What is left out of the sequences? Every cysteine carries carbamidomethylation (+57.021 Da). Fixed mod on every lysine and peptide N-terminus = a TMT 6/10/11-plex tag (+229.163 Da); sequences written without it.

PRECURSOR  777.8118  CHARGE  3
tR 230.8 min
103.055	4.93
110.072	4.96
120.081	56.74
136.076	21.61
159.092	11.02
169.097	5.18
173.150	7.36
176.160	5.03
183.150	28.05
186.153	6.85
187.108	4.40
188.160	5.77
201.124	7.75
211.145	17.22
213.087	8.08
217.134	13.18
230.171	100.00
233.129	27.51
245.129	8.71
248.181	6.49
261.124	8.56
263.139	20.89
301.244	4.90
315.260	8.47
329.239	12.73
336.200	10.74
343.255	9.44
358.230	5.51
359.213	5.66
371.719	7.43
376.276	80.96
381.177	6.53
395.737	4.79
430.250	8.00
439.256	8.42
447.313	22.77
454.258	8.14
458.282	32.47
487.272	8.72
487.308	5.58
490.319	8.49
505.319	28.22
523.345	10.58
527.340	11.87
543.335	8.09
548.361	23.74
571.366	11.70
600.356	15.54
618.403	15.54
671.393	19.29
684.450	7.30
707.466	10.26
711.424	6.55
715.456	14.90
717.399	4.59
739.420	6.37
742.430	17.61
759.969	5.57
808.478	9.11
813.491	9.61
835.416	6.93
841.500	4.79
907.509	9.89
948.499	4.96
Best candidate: IDLLEPEKLDALFK
P(correct): 99%
Modifications: only the fixed ones
Chemical formula: C101[13C]12H186N19[15N]3O29
Calculated monoisotopic mass: 2330.4070 Da
Precursor mass error: +2.8 ppm
Backbone bonds with an ion: 8 of 13
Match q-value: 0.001
Order taken from the database: P6-D10, A11-L12
Fragment matches: 120.081 -> immonium F | 230.171 -> cleaved tag | 315.260 -> a(1) | 343.255 -> b(1) | 376.276 -> y(1) | 458.282 -> b(2) | 523.345 -> y(2) | 571.366 -> b(3) | 684.450 -> b(4) | 707.466 -> y(4) | 759.969 -> y(9)++ | 813.491 -> b(5)

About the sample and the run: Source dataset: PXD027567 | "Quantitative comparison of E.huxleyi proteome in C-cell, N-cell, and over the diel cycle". Sample organism: Emiliania huxleyi. Digestion: trypsin. Spectra from Q Exactive HF, fragmentation method HCD.